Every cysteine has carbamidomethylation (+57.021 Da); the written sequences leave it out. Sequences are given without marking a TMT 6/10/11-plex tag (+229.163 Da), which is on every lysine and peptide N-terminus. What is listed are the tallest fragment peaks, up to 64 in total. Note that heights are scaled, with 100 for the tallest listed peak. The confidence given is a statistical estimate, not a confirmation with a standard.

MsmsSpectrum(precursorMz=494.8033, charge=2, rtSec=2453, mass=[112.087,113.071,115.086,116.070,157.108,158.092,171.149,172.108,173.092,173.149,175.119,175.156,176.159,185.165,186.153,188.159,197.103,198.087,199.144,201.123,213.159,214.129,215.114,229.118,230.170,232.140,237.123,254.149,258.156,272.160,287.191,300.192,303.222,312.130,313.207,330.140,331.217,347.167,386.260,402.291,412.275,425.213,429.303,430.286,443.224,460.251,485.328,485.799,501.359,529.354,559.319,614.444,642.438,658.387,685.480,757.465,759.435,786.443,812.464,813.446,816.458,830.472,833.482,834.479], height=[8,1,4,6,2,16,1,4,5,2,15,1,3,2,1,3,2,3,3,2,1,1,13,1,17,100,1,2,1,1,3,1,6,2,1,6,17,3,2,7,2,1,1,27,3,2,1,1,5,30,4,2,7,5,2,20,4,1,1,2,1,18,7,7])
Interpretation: TVVIDGR [99%]
Modified residues: only the fixed ones
Matched intensity: 77%
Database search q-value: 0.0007
Measured neutral mass: 987.592 Da
Ion assignments:
112.09	imm. R-NH3
157.11	y1-H2O
158.09	y1-NH3
171.15	VV-CO internal
175.12	y1
185.17	VI-CO internal
199.14	VV internal
201.12	ID-CO internal
213.16	VI internal
214.13	y2-H2O
215.11	y2-NH3
229.12	ID internal
230.17	intact tag
232.14	y2
303.22	a1
330.14	y3-NH3
331.22	b1
347.17	y3
402.29	a2
412.28	b2-H2O
430.29	b2
443.22	y4-NH3
460.25	y4
485.80	p-H2O++
501.36	a3
529.35	b3
559.32	y5
614.44	a4
642.44	b4
658.39	y6
757.47	b5

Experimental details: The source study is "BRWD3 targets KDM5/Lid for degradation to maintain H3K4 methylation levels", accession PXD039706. The sample derives from Drosophila melanogaster. The protease used was trypsin. Acquired on Orbitrap Fusion with HCD.